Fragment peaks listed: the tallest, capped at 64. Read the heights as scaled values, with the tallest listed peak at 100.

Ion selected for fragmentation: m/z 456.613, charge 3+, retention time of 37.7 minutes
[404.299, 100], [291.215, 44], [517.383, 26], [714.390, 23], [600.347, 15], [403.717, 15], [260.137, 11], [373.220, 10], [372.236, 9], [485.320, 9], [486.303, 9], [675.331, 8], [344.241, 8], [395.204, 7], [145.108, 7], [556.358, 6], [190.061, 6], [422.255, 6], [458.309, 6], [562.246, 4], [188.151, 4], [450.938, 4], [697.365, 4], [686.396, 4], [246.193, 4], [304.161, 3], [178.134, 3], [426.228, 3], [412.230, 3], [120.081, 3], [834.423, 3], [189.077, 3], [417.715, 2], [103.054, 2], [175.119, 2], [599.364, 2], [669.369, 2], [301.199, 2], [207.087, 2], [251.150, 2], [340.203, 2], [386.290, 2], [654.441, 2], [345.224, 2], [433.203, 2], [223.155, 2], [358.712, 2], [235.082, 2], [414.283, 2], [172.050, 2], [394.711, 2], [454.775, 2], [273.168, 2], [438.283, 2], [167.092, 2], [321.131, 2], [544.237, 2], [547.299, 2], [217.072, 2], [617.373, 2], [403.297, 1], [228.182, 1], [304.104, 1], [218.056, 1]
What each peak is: 291.215 y1, 404.299 y2, 517.383 y3, 654.441 y4, 260.137 b1, 373.220 b2, 486.303 b3, 600.347 b4, 714.390 b5, 426.228 b6^2, 386.290 y2-H2O, 697.365 b5-NH3, 834.423 b6-NH3, 417.715 b6-NH3^2, 345.224 a2, 458.309 a3, 686.396 a5, 450.938 p-NH3^3, 223.155 int(HI-CO), 251.150 int(HI), 145.108 intact tag
Suggested sequence: (itraq4)-DLLNNHILK(itraq4)
Match probability: 99%
Modified residues: an iTRAQ 4-plex tag on the N-terminus and an iTRAQ 4-plex tag on K9
Chemical formula: C56[13C]6H106N16[15N]2O16
Matched intensity: 65%
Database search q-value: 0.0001
Protein: Transforming growth factor-beta-induced protein ig-h3 (TGFBI, Q15582)
Residues: 305-313
Organism: Homo sapiens
Neutral mass: 1366.817 Da

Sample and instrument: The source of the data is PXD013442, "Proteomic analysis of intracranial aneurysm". Taxon: Homo sapiens. Recorded for this sample: material: brain vessel tissue; groups in itraq mix: control and three intracranial aneurysm subgroups (pooled). Proteolytic enzyme: trypsin. Instrument = LTQ Orbitrap; fragmentation = HCD.